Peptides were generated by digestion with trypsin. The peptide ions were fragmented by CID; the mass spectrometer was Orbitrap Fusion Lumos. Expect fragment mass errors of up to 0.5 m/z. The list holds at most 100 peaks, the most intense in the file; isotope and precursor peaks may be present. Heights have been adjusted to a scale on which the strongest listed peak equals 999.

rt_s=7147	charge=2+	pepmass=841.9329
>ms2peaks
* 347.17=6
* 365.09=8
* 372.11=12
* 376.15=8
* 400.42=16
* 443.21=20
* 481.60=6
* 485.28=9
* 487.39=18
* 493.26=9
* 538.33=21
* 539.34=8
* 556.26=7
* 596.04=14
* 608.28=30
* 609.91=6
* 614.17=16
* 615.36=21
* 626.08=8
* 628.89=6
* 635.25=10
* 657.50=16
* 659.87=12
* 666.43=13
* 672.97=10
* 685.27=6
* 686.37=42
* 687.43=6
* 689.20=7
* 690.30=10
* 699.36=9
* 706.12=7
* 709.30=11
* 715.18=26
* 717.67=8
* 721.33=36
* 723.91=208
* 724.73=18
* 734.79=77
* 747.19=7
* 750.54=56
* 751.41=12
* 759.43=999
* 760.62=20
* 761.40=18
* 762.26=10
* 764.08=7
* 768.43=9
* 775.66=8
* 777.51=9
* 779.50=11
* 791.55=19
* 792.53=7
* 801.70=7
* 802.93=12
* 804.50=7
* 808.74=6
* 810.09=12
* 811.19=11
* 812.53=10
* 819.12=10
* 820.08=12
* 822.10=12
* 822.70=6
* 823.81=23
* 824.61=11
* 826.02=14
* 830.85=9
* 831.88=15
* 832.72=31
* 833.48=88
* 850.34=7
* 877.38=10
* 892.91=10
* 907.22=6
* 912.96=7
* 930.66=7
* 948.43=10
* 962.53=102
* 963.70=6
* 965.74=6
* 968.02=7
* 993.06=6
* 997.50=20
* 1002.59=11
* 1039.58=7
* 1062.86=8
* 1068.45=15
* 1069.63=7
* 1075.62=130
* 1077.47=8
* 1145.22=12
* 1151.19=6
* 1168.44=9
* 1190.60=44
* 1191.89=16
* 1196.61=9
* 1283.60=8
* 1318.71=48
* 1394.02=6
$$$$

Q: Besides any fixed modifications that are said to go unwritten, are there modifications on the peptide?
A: Yes, the peptide is modified: a TMT 6/10/11-plex tag on the N-terminus.

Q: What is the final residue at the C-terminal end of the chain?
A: Phenylalanine (F).

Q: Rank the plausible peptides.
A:
#1 [TMT6plex]-GLSQAFELDQQAF [very strong, 99%]

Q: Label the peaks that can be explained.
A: 608.28 is y5, 615.36 is b4, 686.37 is b5, 687.43 is b5 isotope, 721.33 is y6, 833.48 is b6, 962.53 is b7, 963.70 is b7 isotope, 1075.62 is b8, 1190.60 is b9, 1318.71 is b10

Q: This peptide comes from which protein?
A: Sorting nexin-18 (SNX18, Q96RF0), residues 473 to 485.

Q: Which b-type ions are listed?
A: b4, b5, b6, b7, b8, b9 and b10.

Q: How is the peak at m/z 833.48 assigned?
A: For m/z 833.48, the assignment is b6: the first 6 residues (GLSQAF), charge 1+.

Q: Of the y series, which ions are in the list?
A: y5 and y6.